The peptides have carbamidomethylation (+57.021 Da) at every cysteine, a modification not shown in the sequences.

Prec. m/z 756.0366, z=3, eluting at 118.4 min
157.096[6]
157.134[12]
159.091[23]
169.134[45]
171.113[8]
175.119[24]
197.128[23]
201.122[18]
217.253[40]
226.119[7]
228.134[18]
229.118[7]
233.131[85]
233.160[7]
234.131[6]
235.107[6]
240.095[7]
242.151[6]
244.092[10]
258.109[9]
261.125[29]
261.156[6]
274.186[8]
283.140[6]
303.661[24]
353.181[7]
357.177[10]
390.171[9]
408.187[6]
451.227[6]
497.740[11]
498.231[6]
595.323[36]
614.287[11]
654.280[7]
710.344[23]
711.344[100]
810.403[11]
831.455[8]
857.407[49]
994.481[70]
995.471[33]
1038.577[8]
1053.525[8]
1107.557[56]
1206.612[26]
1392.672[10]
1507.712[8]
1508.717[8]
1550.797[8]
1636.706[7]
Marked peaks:
- 175.119: y(1)+ +R
- 595.323: y(5)+
- 710.344: y(6)+ +D
- 857.407: y(7)+ +F
- 994.481: y(8)+ +H
- 497.740: y(8)++
- 1107.557: y(9)+ +L
- 1206.612: y(10)+ +V
- 1507.712: y(12)+ +DW
- 261.125: b(2)+ +M[+15.9949]I
- 390.171: b(3)+ +E
- 197.128: b(2)-CH4SO+
- 614.287: b(5)-NH3+
- 1392.672: b(11)-NH3+
- 233.131: a(2)+
- 201.122: int. SL
- 240.095: int. EQ-H2O
- 242.151: int. QL
- 244.092: int. QD
- 258.109: int. EQ
- 357.177: int. LQD
- 159.091: imm W
- 1508.717: y(12)+ isotope
Putative peptide: M[+15.9949]IEQLQDWVLHFDSLYGR, 99%
Modified residues: oxidation on M1
Elemental formula: C103H152N26O30S
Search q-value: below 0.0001
Source protein: ATP-dependent helicase/nuclease subunit A (addA, Q8DT76)
Species: Streptococcus mutans
Neutral mass: 2265.088 Da
Stretches of unproven order: M1-I2, Q4-Q6, D7-W8, S14-G17

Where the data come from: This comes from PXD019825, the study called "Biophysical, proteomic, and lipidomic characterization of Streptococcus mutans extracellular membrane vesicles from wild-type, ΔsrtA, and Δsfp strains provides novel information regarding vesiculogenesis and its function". Organism of origin: Streptococcus mutans serotype C. Bligh and Dyer protein extraction, trypsin/Lys-C digestion, nanoLC on C18 with a 260 min gradient, Q Exactive HF Orbitrap, label-free, data-dependent acquisition. The sample: material: cytoplasmic membrane; medium: Terleckyj defined medium; genotype: wild type. The digestion used trypsin. Recorded on Q Exactive HF.